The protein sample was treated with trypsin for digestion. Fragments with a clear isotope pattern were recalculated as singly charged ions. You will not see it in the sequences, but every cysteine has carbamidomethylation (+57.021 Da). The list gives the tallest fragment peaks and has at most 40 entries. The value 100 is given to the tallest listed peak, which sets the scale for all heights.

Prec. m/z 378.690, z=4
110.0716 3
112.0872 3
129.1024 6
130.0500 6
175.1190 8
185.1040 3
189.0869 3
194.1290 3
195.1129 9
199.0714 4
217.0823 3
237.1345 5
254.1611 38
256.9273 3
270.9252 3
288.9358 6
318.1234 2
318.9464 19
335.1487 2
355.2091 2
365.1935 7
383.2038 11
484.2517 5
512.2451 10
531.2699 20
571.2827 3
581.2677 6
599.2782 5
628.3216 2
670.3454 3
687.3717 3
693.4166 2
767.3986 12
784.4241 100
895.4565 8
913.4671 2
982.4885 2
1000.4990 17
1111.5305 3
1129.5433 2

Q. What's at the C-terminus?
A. Arginine, i.e. R.

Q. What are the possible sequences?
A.
1. RPEESEPRPVCR (confidence 99%)

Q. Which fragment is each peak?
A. immonium R-NH3 at 112.0872, y1 at 175.1190, internal ES-CO at 189.0869, internal ES-H2O at 199.0714, internal ES at 217.0823, b2-NH3 at 237.1345, b2 at 254.1611, y2-NH3 at 318.1234, y2 at 335.1487, a3 at 355.2091, b3-H2O at 365.1935, b3 at 383.2038, a4 at 484.2517, b4 at 512.2451, y4 at 531.2699, a5 at 571.2827, b5-H2O at 581.2677, b5 at 599.2782, y5-NH3 at 670.3454, y5 at 687.3717, y6-NH3 at 767.3986, y6 at 784.4241, y7-H2O at 895.4565, y7 at 913.4671, y8-H2O at 982.4885, y8 at 1000.4990, y9-H2O at 1111.5305, y9 at 1129.5433